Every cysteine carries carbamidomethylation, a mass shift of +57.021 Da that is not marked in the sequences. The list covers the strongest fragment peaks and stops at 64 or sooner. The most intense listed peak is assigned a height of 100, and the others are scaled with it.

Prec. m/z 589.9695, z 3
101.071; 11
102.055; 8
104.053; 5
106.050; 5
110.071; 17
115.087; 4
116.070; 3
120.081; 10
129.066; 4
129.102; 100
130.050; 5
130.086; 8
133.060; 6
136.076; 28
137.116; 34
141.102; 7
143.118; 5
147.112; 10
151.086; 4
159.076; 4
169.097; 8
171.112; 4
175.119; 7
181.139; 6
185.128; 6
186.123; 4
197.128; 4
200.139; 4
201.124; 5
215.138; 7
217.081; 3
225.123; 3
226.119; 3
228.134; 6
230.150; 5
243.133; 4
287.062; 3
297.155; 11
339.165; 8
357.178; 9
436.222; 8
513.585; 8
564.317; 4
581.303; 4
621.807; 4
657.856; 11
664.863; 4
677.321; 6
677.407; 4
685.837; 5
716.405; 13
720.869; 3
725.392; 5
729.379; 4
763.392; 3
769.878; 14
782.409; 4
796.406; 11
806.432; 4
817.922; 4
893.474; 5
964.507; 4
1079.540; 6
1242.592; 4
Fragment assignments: [(101.07, "imm(Q)"), (102.06, "imm(E)"), (104.05, "imm(M)"), (129.10, "y1-18"), (130.09, "y1-17"), (136.08, "imm(Y)"), (147.11, "y1"), (230.15, "b2"), (297.16, "internal-PAQ"), (436.22, "y4"), (513.59, "y14(3+)"), (564.32, "y5"), (621.81, "y11(2+)"), (677.32, "y12-17(2+)"), (677.41, "y6"), (685.84, "y12(2+)"), (769.88, "y14(2+)"), (893.47, "y8"), (964.51, "y9"), (1079.54, "y10"), (1242.59, "y11")]
Peptide call: KTPAQYDASELKASMK
Est. probability: 99%
Modifications: none
Molecular formula: C76H126N20O26S
Monoisotopic mass: 1766.8873 Da
Error: -0.3 ppm
Intensity explained: 49%
Measured neutral mass: 1766.887 Da
Residues the ladder does not order: K1-T2, P3-A4, S9-E10, A13-M15

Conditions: The biological source of the sample is Homo sapiens. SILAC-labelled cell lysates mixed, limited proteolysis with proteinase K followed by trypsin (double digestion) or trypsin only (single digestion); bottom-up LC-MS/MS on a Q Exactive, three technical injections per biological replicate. MS2 fragmentation method: HCD.